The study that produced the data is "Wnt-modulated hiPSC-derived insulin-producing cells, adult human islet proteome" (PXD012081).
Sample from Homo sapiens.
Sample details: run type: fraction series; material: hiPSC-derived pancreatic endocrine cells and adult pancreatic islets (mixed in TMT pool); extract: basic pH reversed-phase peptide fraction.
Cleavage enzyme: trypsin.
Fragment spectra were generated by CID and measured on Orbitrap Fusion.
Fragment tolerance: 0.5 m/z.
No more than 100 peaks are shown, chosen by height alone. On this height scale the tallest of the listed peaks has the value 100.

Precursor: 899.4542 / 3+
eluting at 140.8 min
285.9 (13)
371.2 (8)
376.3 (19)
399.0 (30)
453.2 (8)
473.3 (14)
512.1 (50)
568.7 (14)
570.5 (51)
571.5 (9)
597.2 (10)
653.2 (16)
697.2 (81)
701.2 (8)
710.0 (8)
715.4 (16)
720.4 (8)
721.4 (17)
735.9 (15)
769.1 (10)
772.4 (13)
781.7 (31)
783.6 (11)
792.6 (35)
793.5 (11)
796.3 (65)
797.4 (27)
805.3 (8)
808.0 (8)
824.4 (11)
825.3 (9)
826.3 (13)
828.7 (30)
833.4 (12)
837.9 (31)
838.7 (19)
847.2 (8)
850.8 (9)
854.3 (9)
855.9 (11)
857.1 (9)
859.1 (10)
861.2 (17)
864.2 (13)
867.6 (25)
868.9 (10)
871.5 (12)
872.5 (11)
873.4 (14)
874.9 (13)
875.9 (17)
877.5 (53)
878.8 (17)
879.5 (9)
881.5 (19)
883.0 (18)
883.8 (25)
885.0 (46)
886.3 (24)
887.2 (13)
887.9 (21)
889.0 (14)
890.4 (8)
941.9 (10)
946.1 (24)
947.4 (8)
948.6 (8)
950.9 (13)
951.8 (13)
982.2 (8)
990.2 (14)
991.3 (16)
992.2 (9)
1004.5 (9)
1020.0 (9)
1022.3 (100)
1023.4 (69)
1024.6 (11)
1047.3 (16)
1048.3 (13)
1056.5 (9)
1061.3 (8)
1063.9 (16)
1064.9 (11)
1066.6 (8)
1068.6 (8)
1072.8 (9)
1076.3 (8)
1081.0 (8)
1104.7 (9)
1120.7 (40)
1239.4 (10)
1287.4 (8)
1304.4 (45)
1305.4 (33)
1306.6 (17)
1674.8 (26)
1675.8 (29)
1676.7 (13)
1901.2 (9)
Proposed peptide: (+229.16)-SLATLC(+57.02)DGPC(+57.02)PC(+57.02)LPEPEPPK(+229.16) - very strong
Formula: C111[13C]8H192N26[15N]2O36S3
Theoretical neutral mass: 2695.3425 Da
Error: -0.7 ppm
Bonds covered: 12 of 19
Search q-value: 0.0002
From protein: Testican-1 (SPOCK1, Q08629)
Location: 171-190
Assigned peaks: 376.3 y(1), 399.0 y(5)++, 473.3 y(2), 512.1 y(7)++, 570.5 y(3), 571.5 y(3) iso1, 653.2 b(10)++, 697.2 y(10)++ or b(5)-H2O, 701.2 b(11)++, 715.4 b(5), 772.4 b(12)-H2O++, 781.7 b(12)++, 796.3 y(5), 797.4 y(5) iso1, 828.7 b(13)-H2O++, 837.9 b(13)++, 854.3 y(13)++, 877.5 b(14)-H2O++, 886.3 b(14)++, 941.9 b(15)-H2O++, 950.9 b(15)++, 991.3 y(15)++, 1004.5 y(7)-H2O, 1022.3 y(7), 1023.4 y(7) iso1, 1047.3 b(8), 1048.3 b(8) iso1, 1063.9 b(17)++, 1304.4 b(10), 1305.4 b(10) iso1, 1674.8 b(13), 1675.8 b(13) iso1